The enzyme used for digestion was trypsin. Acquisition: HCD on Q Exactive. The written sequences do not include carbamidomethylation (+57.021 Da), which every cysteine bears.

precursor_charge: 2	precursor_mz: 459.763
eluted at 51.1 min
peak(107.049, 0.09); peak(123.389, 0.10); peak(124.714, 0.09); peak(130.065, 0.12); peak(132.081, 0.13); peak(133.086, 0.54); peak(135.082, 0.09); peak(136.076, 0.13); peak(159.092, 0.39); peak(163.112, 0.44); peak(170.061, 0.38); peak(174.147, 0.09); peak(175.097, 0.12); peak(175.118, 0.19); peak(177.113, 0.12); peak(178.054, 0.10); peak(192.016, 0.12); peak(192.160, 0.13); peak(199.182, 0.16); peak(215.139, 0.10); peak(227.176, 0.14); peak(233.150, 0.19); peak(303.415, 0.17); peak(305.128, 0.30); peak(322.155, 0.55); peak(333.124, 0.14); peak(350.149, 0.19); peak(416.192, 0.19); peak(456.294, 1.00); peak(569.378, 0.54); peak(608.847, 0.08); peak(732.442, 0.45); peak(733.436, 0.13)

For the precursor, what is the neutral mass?
The m/z less the proton mass (1.00728), all multiplied by 2, is 917.511 Da.

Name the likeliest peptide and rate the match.
WYIPLAR (probable, 95%)

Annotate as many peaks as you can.
456.294 -> y4+, 322.155 -> a2+, 569.378 -> y5+, 732.442 -> y6+, 159.092 -> Imm-W, 175.118 -> y1+, 350.149 -> b2+, 136.076 -> Imm-Y

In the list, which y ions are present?
y1, y4, y5 and y6.

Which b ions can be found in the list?
b2.